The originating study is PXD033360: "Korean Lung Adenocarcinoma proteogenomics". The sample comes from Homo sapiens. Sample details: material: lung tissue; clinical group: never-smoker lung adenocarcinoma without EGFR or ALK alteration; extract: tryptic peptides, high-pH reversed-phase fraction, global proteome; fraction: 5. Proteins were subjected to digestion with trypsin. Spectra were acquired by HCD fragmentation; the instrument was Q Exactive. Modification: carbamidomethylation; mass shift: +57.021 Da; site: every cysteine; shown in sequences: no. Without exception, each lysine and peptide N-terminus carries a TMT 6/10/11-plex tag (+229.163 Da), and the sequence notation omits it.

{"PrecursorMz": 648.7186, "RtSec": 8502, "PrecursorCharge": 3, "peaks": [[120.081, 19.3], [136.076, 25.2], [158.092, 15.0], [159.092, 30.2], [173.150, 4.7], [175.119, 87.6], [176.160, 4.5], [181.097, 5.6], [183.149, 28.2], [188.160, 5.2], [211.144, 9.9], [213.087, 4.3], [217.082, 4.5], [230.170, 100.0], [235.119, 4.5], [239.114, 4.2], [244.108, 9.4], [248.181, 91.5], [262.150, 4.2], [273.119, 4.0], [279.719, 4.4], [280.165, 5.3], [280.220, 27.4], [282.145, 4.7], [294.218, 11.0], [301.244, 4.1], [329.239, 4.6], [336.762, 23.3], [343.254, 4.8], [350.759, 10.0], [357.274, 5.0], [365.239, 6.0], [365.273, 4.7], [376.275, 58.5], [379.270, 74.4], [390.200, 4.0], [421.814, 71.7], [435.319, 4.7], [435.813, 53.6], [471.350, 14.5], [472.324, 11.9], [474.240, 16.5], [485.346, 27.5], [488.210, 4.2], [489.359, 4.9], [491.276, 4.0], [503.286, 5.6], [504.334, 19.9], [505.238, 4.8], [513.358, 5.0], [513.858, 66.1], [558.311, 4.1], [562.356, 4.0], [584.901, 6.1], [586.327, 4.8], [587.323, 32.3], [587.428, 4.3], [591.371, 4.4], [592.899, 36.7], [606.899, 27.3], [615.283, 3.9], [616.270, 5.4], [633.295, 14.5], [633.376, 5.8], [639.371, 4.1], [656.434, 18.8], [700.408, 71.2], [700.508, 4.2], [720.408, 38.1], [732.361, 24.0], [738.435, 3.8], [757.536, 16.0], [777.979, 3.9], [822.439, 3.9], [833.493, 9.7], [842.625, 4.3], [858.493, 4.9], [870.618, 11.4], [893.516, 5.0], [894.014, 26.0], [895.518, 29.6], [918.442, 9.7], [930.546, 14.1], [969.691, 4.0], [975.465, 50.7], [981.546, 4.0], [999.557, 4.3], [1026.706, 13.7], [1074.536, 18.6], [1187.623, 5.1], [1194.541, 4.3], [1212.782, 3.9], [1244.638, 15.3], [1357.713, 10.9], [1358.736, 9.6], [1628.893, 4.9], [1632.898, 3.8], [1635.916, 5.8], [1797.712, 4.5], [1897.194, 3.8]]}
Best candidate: KLGLVGWVQNTDR - very high, 99%
Modified residues: only the fixed ones
Mass error: -1.0 ppm
Explained intensity: 46%
Backbone bonds with an ion: 10 of 12
Protein match: Acylphosphatase-1 (ACYP1, P07311)
Location: 33-45
Neutral mass: 1943.134 Da
Stretches of unproven order: N10-D12
Assigned peaks:
y1-NH3+	158.09
immonium W	159.09
y1+	175.12
whole tag	230.17
y2-NH3+	273.12
b1++	294.22
b2++	350.76
b3++	379.27
b4++	435.81
b5++	485.35
y4-NH3+	488.21
y4+	505.24
b6++	513.86
b1+	587.43
b7++	606.90
y5-H2O+	615.28
y5-NH3+	616.27
y5+	633.30
b8++	656.43
b2+	700.51
y6+	732.36
b3+	757.54
a4+	842.63
b4+	870.62
y7+	918.44
b5+	969.69
y8+	975.47
b6+	1026.71
y9+	1074.54
y10+	1187.62
b7+	1212.78
y11+	1244.64
y12+	1357.71